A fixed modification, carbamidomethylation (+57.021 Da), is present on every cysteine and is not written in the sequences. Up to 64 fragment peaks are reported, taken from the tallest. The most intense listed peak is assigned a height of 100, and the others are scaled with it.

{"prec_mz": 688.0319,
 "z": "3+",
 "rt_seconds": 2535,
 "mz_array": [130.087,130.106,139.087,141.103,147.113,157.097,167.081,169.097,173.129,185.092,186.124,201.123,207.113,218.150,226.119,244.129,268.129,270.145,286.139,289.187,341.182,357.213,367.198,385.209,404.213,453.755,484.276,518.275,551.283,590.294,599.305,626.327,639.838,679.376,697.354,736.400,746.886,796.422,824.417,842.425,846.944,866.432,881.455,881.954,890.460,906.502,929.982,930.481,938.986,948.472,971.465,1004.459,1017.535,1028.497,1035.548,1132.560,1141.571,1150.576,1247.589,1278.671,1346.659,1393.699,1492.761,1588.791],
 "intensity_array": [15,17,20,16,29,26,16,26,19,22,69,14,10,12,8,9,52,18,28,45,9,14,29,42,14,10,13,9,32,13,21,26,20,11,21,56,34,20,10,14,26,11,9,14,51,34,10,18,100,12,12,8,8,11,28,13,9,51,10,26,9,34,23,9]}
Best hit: GKPSTVVDKDEGLGKFDAAK
Confidence: 99%
Formula: C90H148N24O31
Precursor mass error: -0.2 ppm
Matched intensity: 80%
Bonds covered: 17 of 19
Taxon: Cajanus cajan
Precursor neutral mass: 2061.074 Da
Order not fixed by the main ion series: G1-K2, G12-L13
Interpreted peaks:
- y1, 147.113
- y2, 218.150
- y3, 289.187
- y4, 404.213
- y5, 551.283
- y6, 679.376
- y7, 736.400
- y9, 906.502
- y9^2, 453.755
- y10, 1035.548
- y10^2, 518.275
- y11, 1150.576
- y12, 1278.671
- y12^2, 639.838
- y13, 1393.699
- y13^2, 697.354
- y14, 1492.761
- y14^2, 746.886
- y15^2, 796.422
- y16^2, 846.944
- y17^2, 890.460
- y18^2, 938.986
- y18^3, 626.327
- b2, 186.124
- y1-NH3, 130.087
- y2-NH3, 201.123
- y10-H2O, 1017.535
- y11-H2O, 1132.560
- y17-H2O^2, 881.455
- y17-NH3^2, 881.954
- y18-H2O^2, 929.982
- y18-NH3^2, 930.481
- b2-NH3, 169.097
- internal PS-CO, 157.097
- internal PS-H2O, 167.081
- internal PS, 185.092
- internal DK, 244.129
- internal PST-H2O, 268.129
- internal PST, 286.139
- internal PSTV, 385.209
- internal PSTVV, 484.276
- internal PSTVVD, 599.305

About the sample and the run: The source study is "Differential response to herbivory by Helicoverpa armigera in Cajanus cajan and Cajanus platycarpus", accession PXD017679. Sampled organism(s): Cajanus cajan. Sample details: material: leaf. The digest was prepared with trypsin. Tandem mass spectra were obtained on Q Exactive HF.